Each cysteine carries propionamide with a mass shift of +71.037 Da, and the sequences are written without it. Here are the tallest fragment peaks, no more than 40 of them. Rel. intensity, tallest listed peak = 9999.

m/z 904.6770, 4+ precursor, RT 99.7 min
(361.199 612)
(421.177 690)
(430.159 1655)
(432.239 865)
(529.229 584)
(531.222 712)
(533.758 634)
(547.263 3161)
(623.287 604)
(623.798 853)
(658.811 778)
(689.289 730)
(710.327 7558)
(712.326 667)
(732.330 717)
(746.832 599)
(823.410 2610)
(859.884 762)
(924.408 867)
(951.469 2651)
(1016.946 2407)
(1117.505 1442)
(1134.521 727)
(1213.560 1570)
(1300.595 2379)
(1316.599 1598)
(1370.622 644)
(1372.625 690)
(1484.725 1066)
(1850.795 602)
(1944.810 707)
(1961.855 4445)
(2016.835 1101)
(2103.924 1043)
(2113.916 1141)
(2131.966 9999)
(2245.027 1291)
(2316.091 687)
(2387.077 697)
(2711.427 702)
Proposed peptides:
- YNLNFHEAQQACLDQDAVIASFDQLYDAWR: 99%
Modified residues: only the fixed ones; Calculated mass: 3614.6525 Da; Error: +7.3 ppm; Matched intensity: 81%; Bond coverage: 17 of 29; Measured neutral mass: 3614.679 Da
Interpreted peaks:
  2131.966 b18
  710.327 y5
  1961.855 b16
  547.263 y4
  951.469 y7
  823.410 y6
  1016.946 b17^2+
  1300.595 y10
  430.159 internal DQDA
  1316.599 b11
  1213.560 y9
  1117.505 b9
  2245.027 b19
  2113.916 b18-H2O
  1484.725 y12
  432.239 y3
  658.811 b11^2+
  859.884 b14^2+
  531.222 internal CLDQ
  1944.810 b16-NH3
  2316.091 b20
  533.758 y8^2+
  361.199 y2
  623.287 b10^2+

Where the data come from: Sample from Homo sapiens. Sample conditions: material: cerebral cortex; clinical group: Alzheimer disease; extract: sarkosyl-insoluble fraction. Digestion protease: trypsin. The data come from timsTOF Pro.